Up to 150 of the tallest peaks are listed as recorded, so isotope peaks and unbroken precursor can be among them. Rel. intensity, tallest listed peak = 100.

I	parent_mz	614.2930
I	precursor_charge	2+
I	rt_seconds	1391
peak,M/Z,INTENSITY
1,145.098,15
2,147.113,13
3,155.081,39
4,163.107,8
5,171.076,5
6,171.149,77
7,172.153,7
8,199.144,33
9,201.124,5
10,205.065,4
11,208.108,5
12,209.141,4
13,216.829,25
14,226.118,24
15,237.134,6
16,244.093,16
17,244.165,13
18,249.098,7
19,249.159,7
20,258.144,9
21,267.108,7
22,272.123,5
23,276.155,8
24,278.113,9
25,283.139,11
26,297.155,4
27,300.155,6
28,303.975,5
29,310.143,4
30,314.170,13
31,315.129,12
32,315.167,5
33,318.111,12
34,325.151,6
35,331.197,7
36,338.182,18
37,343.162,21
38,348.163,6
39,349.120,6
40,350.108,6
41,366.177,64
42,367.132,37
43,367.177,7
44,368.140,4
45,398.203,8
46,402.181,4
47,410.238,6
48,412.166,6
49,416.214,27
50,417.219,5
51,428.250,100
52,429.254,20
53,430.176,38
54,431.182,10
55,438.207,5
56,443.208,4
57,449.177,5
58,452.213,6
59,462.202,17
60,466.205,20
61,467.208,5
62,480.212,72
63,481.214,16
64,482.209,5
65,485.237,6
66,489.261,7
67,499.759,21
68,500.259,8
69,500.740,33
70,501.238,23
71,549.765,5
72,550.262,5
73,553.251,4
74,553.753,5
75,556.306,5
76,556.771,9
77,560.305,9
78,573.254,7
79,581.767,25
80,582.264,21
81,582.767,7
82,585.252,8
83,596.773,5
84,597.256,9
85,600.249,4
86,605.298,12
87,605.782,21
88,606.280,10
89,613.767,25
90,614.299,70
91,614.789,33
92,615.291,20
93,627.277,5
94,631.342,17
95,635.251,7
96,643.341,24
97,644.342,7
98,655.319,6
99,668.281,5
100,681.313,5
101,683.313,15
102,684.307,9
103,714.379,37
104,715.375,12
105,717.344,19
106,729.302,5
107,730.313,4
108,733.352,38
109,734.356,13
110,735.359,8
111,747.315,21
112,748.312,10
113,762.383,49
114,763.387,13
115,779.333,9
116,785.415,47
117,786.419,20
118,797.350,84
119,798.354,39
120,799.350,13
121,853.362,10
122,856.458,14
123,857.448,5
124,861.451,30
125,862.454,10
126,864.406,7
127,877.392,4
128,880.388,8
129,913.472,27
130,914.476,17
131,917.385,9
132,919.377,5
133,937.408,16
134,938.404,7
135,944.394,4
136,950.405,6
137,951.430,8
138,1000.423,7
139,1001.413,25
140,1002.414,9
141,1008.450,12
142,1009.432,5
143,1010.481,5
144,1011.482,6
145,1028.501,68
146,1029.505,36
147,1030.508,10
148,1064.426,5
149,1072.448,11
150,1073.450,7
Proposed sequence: DNHVMAAGGVEK
Assignment confidence: 0.99
Molecular formula: C50H82N16O18S
Calculated mass: 1226.5714 Da
Bonds covered: 8 of 11
Source protein: Nicotinate-nucleotide pyrophosphorylase [carboxylating] (QPRT, A0A3Q1M3Z8)
Species: Bos taurus
Neutral mass: 1226.571 Da
Peak identities: y1 = 147.113; y2-18 = 258.144; y2 = 276.155; b3-17 = 350.108; b3 = 367.132; a4 = 438.207; b4-17 = 449.177; b4 = 466.205; b4 M+1 = 467.208; y10^2+ = 499.759; y10^2+ M+1 = 500.259; y6 = 560.305; prec-17^2+ = 605.782; prec-17^2+ M+1 = 606.280; y7 = 631.342; b6 = 668.281; y8 = 762.383; y8 M+1 = 763.387; b9 = 853.362; y9 = 861.451; y9 M+1 = 862.454

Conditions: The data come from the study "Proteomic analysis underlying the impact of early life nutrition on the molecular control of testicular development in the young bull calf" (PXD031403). The material is from Bos taurus. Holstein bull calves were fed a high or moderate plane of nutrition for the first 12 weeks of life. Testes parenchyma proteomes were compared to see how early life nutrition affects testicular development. Recorded for this sample: material: testes parenchyma. Protease used: trypsin. These are HCD spectra acquired on Q Exactive.